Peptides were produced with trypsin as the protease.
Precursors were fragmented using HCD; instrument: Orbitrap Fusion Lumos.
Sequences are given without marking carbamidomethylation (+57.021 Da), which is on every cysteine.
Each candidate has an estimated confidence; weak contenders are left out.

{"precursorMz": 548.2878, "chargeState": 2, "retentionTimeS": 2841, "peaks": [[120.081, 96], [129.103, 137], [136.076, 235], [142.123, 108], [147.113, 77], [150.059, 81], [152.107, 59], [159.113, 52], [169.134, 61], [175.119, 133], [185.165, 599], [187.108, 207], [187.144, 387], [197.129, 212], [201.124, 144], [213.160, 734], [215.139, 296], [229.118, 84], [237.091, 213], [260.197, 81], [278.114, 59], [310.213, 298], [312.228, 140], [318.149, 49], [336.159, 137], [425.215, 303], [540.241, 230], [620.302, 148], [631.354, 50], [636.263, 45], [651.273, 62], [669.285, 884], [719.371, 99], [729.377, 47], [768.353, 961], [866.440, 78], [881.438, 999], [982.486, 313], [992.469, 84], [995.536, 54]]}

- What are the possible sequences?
  LTLVEDSYR
ID confidence: 99%

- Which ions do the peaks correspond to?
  {"imm. Y": 136.076, "y1": 175.119, "internal LV-CO": 185.165, "a2": 187.144, "b2-H2O": 197.129, "internal VE-CO": 201.124, "internal LV": 213.160, "b2": 215.139, "internal VE": 229.118, "b3-H2O": 310.213, "y3": 425.215, "y4": 540.241, "y5-H2O": 651.273, "y5": 669.285, "y6": 768.353, "y7": 881.438, "y8": 982.486}

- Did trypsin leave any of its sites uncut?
  No.